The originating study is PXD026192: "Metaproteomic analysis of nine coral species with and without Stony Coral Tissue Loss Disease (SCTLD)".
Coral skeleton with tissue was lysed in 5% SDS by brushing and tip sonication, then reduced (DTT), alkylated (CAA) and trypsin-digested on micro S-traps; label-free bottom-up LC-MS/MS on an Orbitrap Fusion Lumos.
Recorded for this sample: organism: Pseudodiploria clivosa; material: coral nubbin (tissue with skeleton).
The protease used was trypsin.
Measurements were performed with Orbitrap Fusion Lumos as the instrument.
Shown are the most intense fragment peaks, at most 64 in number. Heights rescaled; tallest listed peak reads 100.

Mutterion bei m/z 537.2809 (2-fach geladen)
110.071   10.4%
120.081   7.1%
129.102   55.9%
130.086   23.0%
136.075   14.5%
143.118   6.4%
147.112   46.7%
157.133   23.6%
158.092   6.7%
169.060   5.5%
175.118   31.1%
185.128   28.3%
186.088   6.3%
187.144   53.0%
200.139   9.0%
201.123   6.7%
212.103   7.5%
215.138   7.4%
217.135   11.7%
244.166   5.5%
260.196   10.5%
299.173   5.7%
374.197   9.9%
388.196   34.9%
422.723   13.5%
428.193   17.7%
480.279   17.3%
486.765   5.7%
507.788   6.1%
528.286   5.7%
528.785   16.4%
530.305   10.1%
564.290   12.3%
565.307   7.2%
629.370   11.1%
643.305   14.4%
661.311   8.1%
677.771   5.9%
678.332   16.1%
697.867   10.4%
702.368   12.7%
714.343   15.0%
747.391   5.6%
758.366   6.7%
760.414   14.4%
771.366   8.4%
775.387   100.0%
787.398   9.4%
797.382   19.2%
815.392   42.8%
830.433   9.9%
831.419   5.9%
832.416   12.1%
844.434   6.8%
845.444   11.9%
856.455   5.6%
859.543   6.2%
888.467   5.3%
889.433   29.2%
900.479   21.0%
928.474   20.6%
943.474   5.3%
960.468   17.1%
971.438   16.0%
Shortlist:
#1 LANPNNQFR | 99%
Calculated mass: 1072.5414 Da
Mass error: +5.4 ppm
Explained intensity: 32%
Bonds covered: 6 of 8
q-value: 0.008
Assigned peaks:
120.081,F immonium
157.133,a2
158.092,y1-NH3
175.118,y1
185.128,b2
299.173,b3
388.196,y6++
564.290,y4
661.311,y5-NH3
678.332,y5
758.366,y6-NH3
775.387,y6
889.433,y7
960.468,y8